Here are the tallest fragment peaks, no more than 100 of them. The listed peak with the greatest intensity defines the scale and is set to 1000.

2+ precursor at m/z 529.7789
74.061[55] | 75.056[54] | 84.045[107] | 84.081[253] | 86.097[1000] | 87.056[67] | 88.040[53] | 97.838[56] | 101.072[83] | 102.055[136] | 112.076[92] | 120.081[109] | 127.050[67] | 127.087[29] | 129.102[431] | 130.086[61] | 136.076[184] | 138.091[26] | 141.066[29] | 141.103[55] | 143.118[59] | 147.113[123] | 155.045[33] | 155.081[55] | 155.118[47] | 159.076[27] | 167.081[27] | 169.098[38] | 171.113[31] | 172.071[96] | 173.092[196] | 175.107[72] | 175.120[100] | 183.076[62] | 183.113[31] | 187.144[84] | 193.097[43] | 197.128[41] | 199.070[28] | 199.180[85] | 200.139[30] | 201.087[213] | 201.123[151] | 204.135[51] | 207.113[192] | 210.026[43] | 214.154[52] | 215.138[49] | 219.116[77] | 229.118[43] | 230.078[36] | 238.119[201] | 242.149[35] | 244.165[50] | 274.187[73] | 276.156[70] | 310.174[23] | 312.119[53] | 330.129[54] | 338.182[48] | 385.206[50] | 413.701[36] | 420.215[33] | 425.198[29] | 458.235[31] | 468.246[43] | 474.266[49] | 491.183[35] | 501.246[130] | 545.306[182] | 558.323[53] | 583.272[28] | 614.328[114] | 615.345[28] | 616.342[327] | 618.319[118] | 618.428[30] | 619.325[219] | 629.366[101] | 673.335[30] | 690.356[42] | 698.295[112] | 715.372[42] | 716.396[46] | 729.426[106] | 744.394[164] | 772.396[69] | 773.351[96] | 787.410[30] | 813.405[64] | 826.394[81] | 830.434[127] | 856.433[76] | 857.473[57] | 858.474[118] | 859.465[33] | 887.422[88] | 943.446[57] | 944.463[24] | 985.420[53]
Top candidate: EAEIAAAEVR
ID confidence: 99%
Elemental formula: C44H75N13O17 | Monoisotopic mass: 1057.5404 Da | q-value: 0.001 | Source protein: Outer membrane protein OmpA (SAMN05444388_10515, A0A1M5NJH2) | Residues: 561-570 | Species: Flavobacterium johnsoniae | Precursor neutral mass: 1057.543 Da | Stretches of unproven order: E1-A2, A7-E8
Ion assignments: imm(L/I) = 86.097; y6 = 616.342; b2 = 201.087; a2 = 173.092; y5 = 545.306; a1 = 102.055; y8 = 858.474; imm(E-H2O) = 84.045; y7 = 729.426; y1 = 175.120; y2 = 274.187; b2-H2O = 183.076; b3 = 330.129; b3-H2O = 312.119; int AEIA = 385.206; y4 = 474.266; b4-H2O = 425.198

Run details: The sample material stems from Flavobacterium johnsoniae. Sample conditions: strain: CJ1827 (streptomycin-resistant derivative of ATCC 17061); material: cell lysate; medium: Casitone Yeast Extract (CYE); extract: anti-GFP co-immunoprecipitation after DSSO cross-linking. For digestion, trypsin was used. For these measurements the instrument was Q Exactive Plus. These are deconvoluted peaks, so an ion of higher charge, the precursor included, can appear at its 1+ m/z.